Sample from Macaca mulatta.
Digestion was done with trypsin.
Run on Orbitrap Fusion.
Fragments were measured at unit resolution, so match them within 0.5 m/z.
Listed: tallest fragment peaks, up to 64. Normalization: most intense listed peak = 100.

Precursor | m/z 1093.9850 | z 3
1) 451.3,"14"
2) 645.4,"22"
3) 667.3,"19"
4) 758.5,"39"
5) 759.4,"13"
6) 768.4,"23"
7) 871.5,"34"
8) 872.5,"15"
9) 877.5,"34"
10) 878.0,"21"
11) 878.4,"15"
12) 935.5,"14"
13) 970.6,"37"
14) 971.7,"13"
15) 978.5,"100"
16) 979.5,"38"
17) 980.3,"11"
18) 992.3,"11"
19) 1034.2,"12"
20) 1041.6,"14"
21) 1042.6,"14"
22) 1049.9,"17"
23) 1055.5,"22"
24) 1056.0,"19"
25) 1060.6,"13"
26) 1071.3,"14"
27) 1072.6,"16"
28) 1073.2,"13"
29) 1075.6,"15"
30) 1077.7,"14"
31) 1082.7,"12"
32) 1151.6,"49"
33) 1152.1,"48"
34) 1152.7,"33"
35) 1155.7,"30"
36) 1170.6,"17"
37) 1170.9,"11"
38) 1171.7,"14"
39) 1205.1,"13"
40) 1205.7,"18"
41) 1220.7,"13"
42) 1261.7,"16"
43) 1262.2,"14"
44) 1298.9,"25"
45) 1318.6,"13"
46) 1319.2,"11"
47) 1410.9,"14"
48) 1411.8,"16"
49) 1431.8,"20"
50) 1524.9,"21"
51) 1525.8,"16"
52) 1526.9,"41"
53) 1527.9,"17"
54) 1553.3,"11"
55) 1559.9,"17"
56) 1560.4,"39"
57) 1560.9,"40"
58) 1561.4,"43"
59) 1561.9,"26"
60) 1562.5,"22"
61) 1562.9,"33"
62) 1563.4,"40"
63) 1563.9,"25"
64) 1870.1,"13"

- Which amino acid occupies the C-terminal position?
  The residue is lysine (K).

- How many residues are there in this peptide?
  22 residues long.

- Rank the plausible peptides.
  (tmtpro)-LNIIIVAEGAIDTQNK(tmtpro)PITSEK(tmtpro)
Est. probability: 0.99

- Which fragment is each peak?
  m/z 978.5: y6
m/z 1151.6: b16^2+
m/z 1526.9: b12
m/z 758.5: b4
m/z 979.5: y6 isotope
m/z 970.6: b6
m/z 871.5: b5
m/z 877.5: y10^2+
m/z 1155.7: y16^2+
m/z 768.4: y4
m/z 1055.5: y14^2+
m/z 645.4: b3
m/z 1524.9: y8
m/z 1431.8: y21^2+
m/z 667.3: y3
m/z 1527.9: b12 isotope
m/z 1170.6: b8
m/z 1411.8: b11
m/z 1261.7: y18^2+
m/z 1525.8: y8 isotope
m/z 872.5: b5 isotope
m/z 1041.6: b7
m/z 935.5: b15^2+ or y11^2+
m/z 1410.9: y7
m/z 451.3: y1
m/z 1870.1: b15
m/z 971.7: b6 isotope
m/z 1318.6: y19^2+
m/z 759.4: b4 isotope
m/z 1205.1: y17^2+

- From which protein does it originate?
  ATP-dependent 6-phosphofructokinase (PFKP, A0A1D5RKW8), residues 228 to 249.

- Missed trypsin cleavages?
  No missed sites.

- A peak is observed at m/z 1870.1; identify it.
  m/z 1870.1 is labelled b15, which refers to the first 15 residues (LNIIIVAEGAIDTQN), charge 1+.

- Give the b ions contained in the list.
  b3, b4, b5, b6, b7, b8, b11, b12, b15 and b16.